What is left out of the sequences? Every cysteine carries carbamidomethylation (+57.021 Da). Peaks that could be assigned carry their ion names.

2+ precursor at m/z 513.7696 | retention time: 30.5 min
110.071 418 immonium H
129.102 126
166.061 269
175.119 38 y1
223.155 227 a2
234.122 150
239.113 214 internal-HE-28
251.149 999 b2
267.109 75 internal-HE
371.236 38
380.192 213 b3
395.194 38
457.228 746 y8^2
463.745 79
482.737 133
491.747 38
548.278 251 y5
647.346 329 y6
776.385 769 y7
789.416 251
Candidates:
#1 LHEVGTTNR (99%)
Modifications: none | Formula: C42H71N15O15 | Calculated mass: 1025.5254 Da | Protein: L-seryl-tRNA(Sec) selenium transferase (selA, Q88QJ8) | Location: 199-207 | Residues whose order the peaks leave open: G5-N8

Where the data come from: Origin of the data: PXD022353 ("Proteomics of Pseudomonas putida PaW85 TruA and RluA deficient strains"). The specimen is from Pseudomonas putida KT2440. Experimental condition: strain: PaW85 (KT2440 isogenic); material: whole cells; genotype: wild type; medium: M9 glucose + casamino acids; time: mid-log phase. Enzymatic digestion was performed using trypsin. The instrument in this experiment was LTQ Orbitrap XL.